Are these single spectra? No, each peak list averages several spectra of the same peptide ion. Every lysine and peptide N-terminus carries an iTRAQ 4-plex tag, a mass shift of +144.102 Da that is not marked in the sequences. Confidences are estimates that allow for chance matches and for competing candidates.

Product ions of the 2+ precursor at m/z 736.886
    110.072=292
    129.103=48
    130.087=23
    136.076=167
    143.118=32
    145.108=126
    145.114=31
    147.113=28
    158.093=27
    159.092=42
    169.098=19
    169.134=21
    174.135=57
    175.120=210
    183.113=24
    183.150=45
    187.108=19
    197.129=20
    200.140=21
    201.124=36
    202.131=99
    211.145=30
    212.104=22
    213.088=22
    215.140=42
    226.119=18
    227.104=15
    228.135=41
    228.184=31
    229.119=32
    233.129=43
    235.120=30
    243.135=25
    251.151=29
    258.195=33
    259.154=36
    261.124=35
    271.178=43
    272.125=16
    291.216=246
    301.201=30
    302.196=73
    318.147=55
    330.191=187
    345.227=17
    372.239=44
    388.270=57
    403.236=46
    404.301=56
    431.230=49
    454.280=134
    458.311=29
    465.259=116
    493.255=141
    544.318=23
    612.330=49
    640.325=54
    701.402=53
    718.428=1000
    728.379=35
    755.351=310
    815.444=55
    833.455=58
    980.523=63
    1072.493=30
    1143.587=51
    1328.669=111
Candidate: GQYFDPYGIIR
How sure: very strong
Could also be: none
Molecular formula: C67[13C]3H101N16[15N]O18
Share of listed intensity explained: 64%
Bonds covered: 8 of 10
From protein: Bifunctional glucose-6-phosphate 1-dehydrogenase/6-phosphogluconolactonase (GluPho, Q8IKU0)
Position in protein: 624-634
Order not shown by the fragments: P6-Y7
Matched peaks:
136.08: immonium Y
145.11: cleaved tag
158.09: y1-NH3
174.14: a1
175.12: y1
202.13: b1
213.09: int. DP
233.13: int. PY-CO
261.12: int. PY
271.18: y2-NH3
302.20: a2
318.15: int. PYG
330.19: b2
431.23: int. PYGI
458.31: y4
465.26: a3
493.26: b3
544.32: int. PYGII
612.33: a4
640.33: b4
701.40: y6-NH3
718.43: y6
728.38: parent-NH3++
755.35: b5
815.44: y7-H2O
833.46: y7
980.52: y8
1072.49: b8
1143.59: y9

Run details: Source species: Plasmodium falciparum. Fragmentation method: HCD.